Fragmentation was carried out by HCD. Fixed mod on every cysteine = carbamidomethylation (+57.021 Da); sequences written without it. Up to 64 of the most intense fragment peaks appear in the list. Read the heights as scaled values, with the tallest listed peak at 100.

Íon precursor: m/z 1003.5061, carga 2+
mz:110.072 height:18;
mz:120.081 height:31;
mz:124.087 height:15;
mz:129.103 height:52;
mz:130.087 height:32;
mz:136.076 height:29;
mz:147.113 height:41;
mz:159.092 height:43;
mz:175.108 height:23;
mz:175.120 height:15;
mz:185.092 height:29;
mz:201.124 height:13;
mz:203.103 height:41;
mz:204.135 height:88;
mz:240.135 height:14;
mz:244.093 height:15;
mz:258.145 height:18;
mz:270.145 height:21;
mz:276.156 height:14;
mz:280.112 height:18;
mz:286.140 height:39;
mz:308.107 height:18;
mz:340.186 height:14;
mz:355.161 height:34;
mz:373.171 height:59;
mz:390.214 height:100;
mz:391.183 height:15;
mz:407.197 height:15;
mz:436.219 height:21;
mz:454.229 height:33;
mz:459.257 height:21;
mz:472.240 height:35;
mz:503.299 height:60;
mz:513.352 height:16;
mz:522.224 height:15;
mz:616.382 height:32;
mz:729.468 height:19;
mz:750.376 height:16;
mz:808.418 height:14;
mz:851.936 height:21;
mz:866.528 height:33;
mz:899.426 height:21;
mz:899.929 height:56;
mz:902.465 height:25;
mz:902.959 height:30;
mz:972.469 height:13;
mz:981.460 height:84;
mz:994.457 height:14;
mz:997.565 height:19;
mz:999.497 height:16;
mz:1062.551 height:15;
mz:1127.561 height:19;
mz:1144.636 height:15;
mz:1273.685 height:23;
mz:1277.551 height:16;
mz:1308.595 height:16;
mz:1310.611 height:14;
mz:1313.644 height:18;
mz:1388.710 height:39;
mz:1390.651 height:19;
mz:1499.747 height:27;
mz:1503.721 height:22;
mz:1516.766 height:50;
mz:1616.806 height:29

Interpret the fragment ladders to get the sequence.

Neutral mass 2004.998 Da (precursor m/z 1003.5061, 2+).

Starting from water plus a proton (19.018), the y series reads from the C-terminus:
y1 147.113: +128.095 = K
y2 204.135: +57.022 = G
y3 390.214: +186.079 = W
y4 503.299: +113.085 = L/I
y5 616.382: +113.083 = L/I
y6 729.468: +113.086 = L/I
y7 866.528: +137.060 = H
y8 997.565: +131.037 = M
y9 1144.636: +147.071 = F
y10 1273.685: +129.049 = E
y11 1388.710: +115.025 = D
y12 1516.766: +128.056 = Q
Whole peptide (MH+) minus the last y ion: 489.24 = an unassigned stretch

b ladder, read from the N-terminal end, beginning with a proton (1.007):
b2 203.103: +202.096 = maybe A + M, or T + T; order not shown
b4 391.183: +188.080 = maybe G + M, or S + T; order not shown
b ion 1277.551: +886.368 = an unassigned stretch
b ion 1503.721: +226.170 = a gap consistent with L/I + L/I
b ion 1616.806: +113.085 = L/I
Remaining mass between the last b ion and MH+ - H2O: 371.19 = an unassigned stretch

Between the cleavages of b 391.183 and y 1516.766, by the precursor mass: 99.06 = V

Sequence with mass gaps: <gap 202.096><gap 188.080>VQDEFMHLLLWGK. L is written for L/I.

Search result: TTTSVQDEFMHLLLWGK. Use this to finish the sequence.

TT weighs 202.095, for the gap of 202.096.
TS weighs 188.080, for the gap of 188.080.
Its calculated mass is 2004.998 Da, and the precursor gives 2004.998.

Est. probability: 99%
Interpreted peaks: y3 at 390.214 | y2 at 204.135 | y4 at 503.299 | b4-18 at 373.171 | y1-18 at 129.103 | y12 at 1516.766 | imm(W) at 159.092 | b2 at 203.103 | y1 at 147.113 | b3-18 at 286.140 | y11 at 1388.710 | b5-18 at 472.240 | y7 at 866.528 | y1-17 at 130.087 | y5 at 616.382 | imm(F) at 120.081 | y15^2 13C at 902.959 | b14 at 1616.806 | b2-18 at 185.092 | y12-17 at 1499.747 | y15^2 at 902.465 | y10 at 1273.685 | a2 at 175.108 | b13 at 1503.721 | y14^2 at 851.936 | y6 at 729.468 | y8 at 997.565 | imm(H) at 110.072 | y12-17^2 at 750.376 | b11 at 1277.551 | b4 at 391.183 | y9 at 1144.636 | int. QD at 244.093 | a3 at 276.156 | y13^2 at 808.418